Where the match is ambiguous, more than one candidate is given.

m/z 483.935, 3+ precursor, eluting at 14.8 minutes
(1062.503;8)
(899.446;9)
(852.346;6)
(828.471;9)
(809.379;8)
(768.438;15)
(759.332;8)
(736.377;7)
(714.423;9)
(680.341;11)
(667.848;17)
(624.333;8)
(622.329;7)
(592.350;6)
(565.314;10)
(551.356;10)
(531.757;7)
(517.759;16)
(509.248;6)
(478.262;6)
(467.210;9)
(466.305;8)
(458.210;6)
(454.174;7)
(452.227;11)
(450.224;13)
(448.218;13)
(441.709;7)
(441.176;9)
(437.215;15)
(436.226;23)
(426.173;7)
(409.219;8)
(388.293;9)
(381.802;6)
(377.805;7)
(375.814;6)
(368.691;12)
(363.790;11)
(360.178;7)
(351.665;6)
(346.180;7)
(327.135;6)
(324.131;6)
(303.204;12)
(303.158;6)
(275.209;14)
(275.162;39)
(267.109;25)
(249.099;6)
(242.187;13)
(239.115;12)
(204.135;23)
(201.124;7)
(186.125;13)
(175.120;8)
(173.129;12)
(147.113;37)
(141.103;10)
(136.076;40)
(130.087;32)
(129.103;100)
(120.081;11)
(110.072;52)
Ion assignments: 147.113 -> y1 +K | 275.209 -> y2 +K | 388.293 -> y3 +L | 551.356 -> y4 +Y | 714.423 -> y5 +Y | 828.471 -> y6 +N | 592.350 -> y9²⁺ +GLK(+57.02) | 267.109 -> b2 +HE | 324.131 -> b3 +G | 437.215 -> b4 +L | 622.329 -> b5 +K(+57.02) | 736.377 -> b6 +N | 368.691 -> b6²⁺ | 899.446 -> b7 +Y | 450.224 -> b7²⁺ | 1062.503 -> b8 +Y | 531.757 -> b8²⁺ | 129.103 -> y1-H2O | 130.087 -> y1-NH3 | 249.099 -> b2-H2O | 303.158 -> b5-NH3²⁺ | 360.178 -> b6-NH3²⁺ | 441.709 -> b7-NH3²⁺ | 239.115 -> a2 | 409.219 -> a4 | 478.262 -> precursor-NH3³⁺ | 242.187 -> internal-LK | 327.135 -> internal-YY | 441.176 -> internal-NYY | 110.072 -> Imm-H | 136.076 -> Imm-Y
Top candidate: HEGLK(+57.02)NYYLKK (good)
Molecular formula: C67H104N18O18 | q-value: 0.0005 | Precursor neutral mass: 1448.783 Da | Order not fixed by the main ion series: H1-E2

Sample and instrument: Cleavage enzyme: trypsin. Spectra were acquired by HCD fragmentation; the instrument was Orbitrap Fusion Lumos.